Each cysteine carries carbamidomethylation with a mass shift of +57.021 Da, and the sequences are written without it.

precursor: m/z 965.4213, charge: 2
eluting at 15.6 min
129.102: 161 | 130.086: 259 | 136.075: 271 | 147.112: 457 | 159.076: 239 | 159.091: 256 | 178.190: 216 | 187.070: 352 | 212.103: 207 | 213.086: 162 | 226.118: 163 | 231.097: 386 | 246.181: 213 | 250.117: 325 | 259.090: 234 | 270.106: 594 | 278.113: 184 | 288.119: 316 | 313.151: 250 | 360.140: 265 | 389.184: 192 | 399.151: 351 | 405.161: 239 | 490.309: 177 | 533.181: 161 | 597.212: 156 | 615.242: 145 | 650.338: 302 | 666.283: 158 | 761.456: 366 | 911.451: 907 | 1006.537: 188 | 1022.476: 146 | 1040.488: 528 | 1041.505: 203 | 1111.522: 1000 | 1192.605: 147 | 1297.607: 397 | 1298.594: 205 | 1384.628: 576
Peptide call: DATEESWAEGGFCMLVK
Match confidence: 0.99
Modified residues: only the fixed ones
Elemental formula: C83H124N20O29S2
Error: -0.2 ppm
Matched intensity: 71%
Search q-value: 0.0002
Precursor neutral mass: 1928.828 Da
Residues whose order the peaks leave open: D1-A2, G10-F12, M14-L15
Assigned peaks: 129.102 y1-H2O, 130.086 y1-NH3, 147.112 y1, 159.076 a2, 159.091 Imm-W, 187.070 b2, 213.086 internal TE-H2O, 231.097 internal TE, 246.181 y2, 259.090 internal EE, 270.106 b3-H2O, 288.119 b3, 360.140 internal TEE, 399.151 b4-H2O, 405.161 internal CML, 490.309 y4, 650.338 y5, 911.451 y8, 1022.476 y9-H2O, 1040.488 y9, 1111.522 y10, 1297.607 y11, 1384.628 y12

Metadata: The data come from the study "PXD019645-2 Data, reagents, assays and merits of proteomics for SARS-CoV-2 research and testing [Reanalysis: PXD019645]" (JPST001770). Protease used: trypsin. Recorded on Orbitrap Fusion Lumos.